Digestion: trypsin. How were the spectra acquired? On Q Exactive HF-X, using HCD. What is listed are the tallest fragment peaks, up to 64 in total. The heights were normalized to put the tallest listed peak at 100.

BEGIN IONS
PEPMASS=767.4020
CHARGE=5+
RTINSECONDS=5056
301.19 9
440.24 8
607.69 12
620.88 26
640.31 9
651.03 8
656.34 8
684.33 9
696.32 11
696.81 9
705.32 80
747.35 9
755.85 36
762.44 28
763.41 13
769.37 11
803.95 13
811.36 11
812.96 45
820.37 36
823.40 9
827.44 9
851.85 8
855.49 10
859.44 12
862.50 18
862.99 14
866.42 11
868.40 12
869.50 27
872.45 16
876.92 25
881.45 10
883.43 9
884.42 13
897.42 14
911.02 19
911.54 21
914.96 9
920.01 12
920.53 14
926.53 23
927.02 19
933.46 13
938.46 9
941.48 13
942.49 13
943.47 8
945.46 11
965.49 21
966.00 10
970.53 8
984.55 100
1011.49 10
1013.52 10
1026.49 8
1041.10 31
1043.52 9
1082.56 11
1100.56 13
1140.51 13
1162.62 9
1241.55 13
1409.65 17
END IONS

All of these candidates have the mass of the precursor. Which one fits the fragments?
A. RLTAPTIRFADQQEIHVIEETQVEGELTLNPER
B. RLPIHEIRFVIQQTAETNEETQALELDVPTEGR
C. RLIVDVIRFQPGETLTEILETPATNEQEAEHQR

The answer is C, RLIVDVIRFQPGETLTEILETPATNEQEAEHQR. Matched b and y fragment ions: 0 for A, 0 for B and 18 for C.

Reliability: 99%
Peak labels: y3 = 440.24, y5 = 640.31, y6 = 769.37, y7 = 897.42, y9 = 1140.51, y10 = 1241.55, y12 = 1409.65, y12(2+) = 705.32, y13(2+) = 755.85, y14(2+) = 820.37, y15(2+) = 876.92, y16(2+) = 933.46, b10(2+) = 620.88, b13(2+) = 762.44, b14(2+) = 812.96, b15(2+) = 869.50, b17(2+) = 984.55, b18(2+) = 1041.10, y12-18(2+) = 696.32, y12-17(2+) = 696.81, y13-17(2+) = 747.35, y14-18(2+) = 811.36, y15-17(2+) = 868.40, b14-18(2+) = 803.95, b16-18(2+) = 911.02